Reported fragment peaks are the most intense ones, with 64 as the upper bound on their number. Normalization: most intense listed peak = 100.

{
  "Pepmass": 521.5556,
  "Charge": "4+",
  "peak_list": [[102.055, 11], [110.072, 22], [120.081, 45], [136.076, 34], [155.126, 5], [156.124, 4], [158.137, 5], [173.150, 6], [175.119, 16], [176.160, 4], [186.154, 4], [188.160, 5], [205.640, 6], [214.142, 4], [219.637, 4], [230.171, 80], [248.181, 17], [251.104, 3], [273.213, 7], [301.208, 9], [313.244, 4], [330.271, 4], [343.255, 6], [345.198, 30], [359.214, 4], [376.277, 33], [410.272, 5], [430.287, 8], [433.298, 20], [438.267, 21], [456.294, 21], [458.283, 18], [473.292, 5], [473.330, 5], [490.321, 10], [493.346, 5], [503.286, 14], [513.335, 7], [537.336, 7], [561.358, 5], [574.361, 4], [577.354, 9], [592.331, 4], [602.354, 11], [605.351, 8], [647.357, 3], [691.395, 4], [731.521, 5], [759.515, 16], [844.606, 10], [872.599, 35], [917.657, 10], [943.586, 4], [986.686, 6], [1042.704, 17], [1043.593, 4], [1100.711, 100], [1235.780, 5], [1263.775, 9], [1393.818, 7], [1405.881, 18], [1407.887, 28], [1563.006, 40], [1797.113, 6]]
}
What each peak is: y1 at 376.277 | y2 at 490.321 | y3 at 577.354 | y4 at 691.395 | b3 at 759.515 | b4 at 872.599 | b5(2+) at 493.346 | b6 at 1100.711 | b7 at 1263.775 | y2-17 at 473.292 | a3 at 731.521 | a4 at 844.606 | a7 at 1235.780 | E immonium at 102.055 | Y immonium at 136.076 | tag ion at 230.171
Peptide: [+229.1629]-TK[+229.1629]ALIDYENSNK[+229.1629] (confident, 99%)
Modifications: a TMT 6/10/11-plex tag on the N-terminus, a TMT 6/10/11-plex tag on K2 and a TMT 6/10/11-plex tag on K12 | Theoretical neutral mass: 2082.1930 Da | Explained intensity: 42% | Backbone bonds with an ion: 9 of 11 | Precursor neutral mass: 2082.193 Da | Order taken from the database: T1-A3

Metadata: The biological source of the sample is Homo sapiens. Conditions of this sample: strain: iPSC line with NKX2-1 GFP and SFTPC tdTomato reporters; material: iPSC-derived alveolar epithelial type 2 cells; genotype: doxycycline-inducible KRAS G12D in AAVS1; extract: whole proteome; tmt mix: doxycycline vs vehicle. Protein digestion was performed with trypsin. Source instrument: Q Exactive HF-X. Fragments with a clear isotope pattern were recalculated as singly charged ions.